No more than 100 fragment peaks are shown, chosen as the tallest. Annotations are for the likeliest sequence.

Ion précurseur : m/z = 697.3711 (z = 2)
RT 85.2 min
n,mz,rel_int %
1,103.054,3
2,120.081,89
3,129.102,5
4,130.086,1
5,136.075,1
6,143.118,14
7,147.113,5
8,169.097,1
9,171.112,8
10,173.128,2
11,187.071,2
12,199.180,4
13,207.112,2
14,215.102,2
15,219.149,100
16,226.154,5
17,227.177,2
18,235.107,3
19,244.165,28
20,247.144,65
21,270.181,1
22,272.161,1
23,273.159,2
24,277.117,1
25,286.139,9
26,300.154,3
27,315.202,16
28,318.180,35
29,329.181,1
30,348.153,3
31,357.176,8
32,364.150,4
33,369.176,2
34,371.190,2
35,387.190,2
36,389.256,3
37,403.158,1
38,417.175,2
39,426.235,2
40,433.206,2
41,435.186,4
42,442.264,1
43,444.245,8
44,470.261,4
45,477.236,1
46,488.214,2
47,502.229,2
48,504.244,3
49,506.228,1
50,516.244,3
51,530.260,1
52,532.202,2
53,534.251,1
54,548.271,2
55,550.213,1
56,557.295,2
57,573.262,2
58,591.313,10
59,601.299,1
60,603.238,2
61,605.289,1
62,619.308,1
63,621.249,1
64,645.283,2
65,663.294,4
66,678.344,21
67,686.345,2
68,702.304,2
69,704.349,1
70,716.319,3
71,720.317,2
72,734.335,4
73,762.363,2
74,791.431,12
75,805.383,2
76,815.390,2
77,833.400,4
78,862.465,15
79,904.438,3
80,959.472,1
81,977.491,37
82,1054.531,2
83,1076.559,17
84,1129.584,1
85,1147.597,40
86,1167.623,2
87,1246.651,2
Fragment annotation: 147.11 y1, 244.17 y2, 315.20 y3, 444.25 y4, 591.31 y5, 678.34 y6, 791.43 y7, 862.47 y8, 977.49 y9, 1076.56 y10, 1147.60 y11, 247.14 b2, 318.18 b3, 129.10 y1-H2O, 130.09 y1-NH3, 226.15 y2-H2O, 426.24 y4-H2O, 959.47 y9-H2O, 1129.58 y11-H2O, 219.15 a2, 143.12 internal VA-CO, 169.10 internal AP, 171.11 internal VA, 187.07 internal DA, 207.11 internal SF-CO, 215.10 internal VD, 235.11 internal SF, 270.18 internal VAV, 272.16 internal ALS, 277.12 internal FE, 286.14 internal AVD, 300.15 internal DAL, 348.15 internal FEA, 357.18 internal AVDA, 364.15 internal SFE, 435.19 internal SFEA, 477.24 internal LSFE, 120.08 imm(F)
Candidate sequences:
1. FVAVDALSFEAPK: 99%
Chemical formula: C66H100N14O19
Monoisotopic mass: 1392.7289 Da
Precursor error: -0.9 ppm
Backbone bonds with an ion: 11 of 12
Protein: Large ribosomal subunit protein uL4 (rplD, A0AAX1K1J5)
Protein's organism: Streptococcus mutans
Precursor neutral mass: 1392.728 Da
Residues whose order the peaks leave open: F1-V2

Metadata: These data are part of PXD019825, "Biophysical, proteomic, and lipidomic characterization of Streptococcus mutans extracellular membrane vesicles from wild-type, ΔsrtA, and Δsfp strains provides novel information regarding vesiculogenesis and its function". Sample from Streptococcus mutans serotype C. Conditions of this sample: material: cytoplasmic membrane; medium: Terleckyj defined medium; genotype: srtA deletion. Digested with trypsin. The experiment used Q Exactive HF as its mass spectrometer.